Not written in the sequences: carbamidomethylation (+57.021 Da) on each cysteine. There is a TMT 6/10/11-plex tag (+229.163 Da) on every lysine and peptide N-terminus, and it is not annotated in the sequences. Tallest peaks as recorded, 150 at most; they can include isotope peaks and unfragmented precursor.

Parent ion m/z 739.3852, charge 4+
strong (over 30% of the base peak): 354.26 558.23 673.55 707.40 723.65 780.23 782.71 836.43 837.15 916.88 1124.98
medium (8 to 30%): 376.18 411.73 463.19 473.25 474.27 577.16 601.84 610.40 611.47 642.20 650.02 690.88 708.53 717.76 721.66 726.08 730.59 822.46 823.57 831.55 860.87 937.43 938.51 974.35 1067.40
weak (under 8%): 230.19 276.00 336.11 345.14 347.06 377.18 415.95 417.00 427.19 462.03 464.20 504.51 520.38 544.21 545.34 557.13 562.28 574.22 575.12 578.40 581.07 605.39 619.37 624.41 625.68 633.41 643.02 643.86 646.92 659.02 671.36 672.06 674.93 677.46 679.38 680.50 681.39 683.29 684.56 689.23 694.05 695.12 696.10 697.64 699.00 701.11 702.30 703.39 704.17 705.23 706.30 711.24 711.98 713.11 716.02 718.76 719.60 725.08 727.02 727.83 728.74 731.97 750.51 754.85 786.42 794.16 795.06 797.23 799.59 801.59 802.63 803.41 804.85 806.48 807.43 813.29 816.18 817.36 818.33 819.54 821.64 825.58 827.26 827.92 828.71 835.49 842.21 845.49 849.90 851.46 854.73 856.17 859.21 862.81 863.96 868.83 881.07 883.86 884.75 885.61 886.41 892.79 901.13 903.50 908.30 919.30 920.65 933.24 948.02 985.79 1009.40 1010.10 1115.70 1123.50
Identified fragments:
376.18: y1
463.19: y2
610.40: y3
707.40: y4
354.26: y4²⁺
822.46: y5
411.73: y5²⁺
937.43: y6
1123.50: y8
642.20: y9²⁺
723.65: b10²⁺
780.23: b11²⁺
836.43: b12²⁺
916.88: b13²⁺
1067.40: b16²⁺
1124.98: b17²⁺
974.35: b5 or b14²⁺
377.18: y1 M+1
464.20: y2 M+1
708.53: y4 M+1
823.57: y5 M+1
938.51: y6 M+1
Best candidate: KGWSGGGLDELLCDADDPFSK
How sure: firm
Modified residues: only the fixed ones; Formula: C122[13C]12H207N28[15N]3O41S; Error: +0.6 ppm; Share of listed intensity explained: 44%; Protein match: Protein IVY1 (IVY1, Q04934); Residues: 293-313; Protein's organism: Saccharomyces cerevisiae; Neutral mass: 2953.512 Da

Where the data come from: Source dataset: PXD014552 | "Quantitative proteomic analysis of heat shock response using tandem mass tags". The sample was sourced from Saccharomyces cerevisiae. Recorded for this sample: run type: fraction series; method: TMT 2-plex, multinotch SPS-MS3, Orbitrap Fusion; fraction: super-fraction 9. Low-resolution MS/MS; allow 0.5 m/z on fragment masses.